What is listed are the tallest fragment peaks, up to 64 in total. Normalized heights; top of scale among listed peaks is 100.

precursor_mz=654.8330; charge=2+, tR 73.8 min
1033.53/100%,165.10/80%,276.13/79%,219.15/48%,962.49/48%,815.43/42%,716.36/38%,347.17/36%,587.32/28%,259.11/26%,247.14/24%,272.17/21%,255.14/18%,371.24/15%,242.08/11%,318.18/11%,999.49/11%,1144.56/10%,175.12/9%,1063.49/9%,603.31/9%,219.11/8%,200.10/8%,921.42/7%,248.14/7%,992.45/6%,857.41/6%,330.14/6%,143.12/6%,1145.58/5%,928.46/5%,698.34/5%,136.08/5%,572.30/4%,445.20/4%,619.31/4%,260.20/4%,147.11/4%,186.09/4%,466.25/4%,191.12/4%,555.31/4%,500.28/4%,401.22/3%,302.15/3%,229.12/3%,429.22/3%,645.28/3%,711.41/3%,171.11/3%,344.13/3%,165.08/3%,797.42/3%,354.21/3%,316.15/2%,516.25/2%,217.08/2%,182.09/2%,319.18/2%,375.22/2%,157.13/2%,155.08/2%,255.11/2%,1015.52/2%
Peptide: FQAFVESEVPR (secure)
Theoretical neutral mass: 1307.6510 Da; Precursor error: +0.3 ppm; Intensity explained: 64%; Protein match: Extra-cytoplasmic solute receptor (bug, Q1LDG7); Location: 304-314; Order not fixed by the main ion series: F1-Q2
Matched peaks: y1 (175.12), internal AF-CO (191.12), internal QA (200.10), internal ES (217.08), internal AF (219.11), internal VE (229.12), a2 (248.14), y2-NH3 (255.14), b2-NH3 (259.11), y2 (272.17), b2 (276.13), internal VES (316.15), a3 (319.18), b3-NH3 (330.14), b3 (347.17), y3-NH3 (354.21), y3 (371.24), internal VESE (445.20), y4 (500.28), y10-H2O++ (572.30), y5 (587.32), y6-H2O (698.34), y6 (716.36), y7-H2O (797.42), y7 (815.43), y8 (962.49), y9-H2O (1015.52), y9 (1033.53), y10-NH3 (1144.56)
Probable second peptide in the scan: FVAAGMNPM[Oxidation]DLK, charge 2, m/z 655.32; its peaks: y1 (147.11), b2 (247.14), y2 (260.20), b3 (318.18), y3 (375.22), y5 (619.31), y8 (921.42), y10 (1063.49)

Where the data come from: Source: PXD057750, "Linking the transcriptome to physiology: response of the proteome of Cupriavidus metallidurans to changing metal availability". Sample origin: Cupriavidus metallidurans CH34. The sample: medium: Tris-buffered mineral salt medium with sodium gluconate. Cleaved with trypsin. Acquired on Orbitrap Exploris 480 with HCD.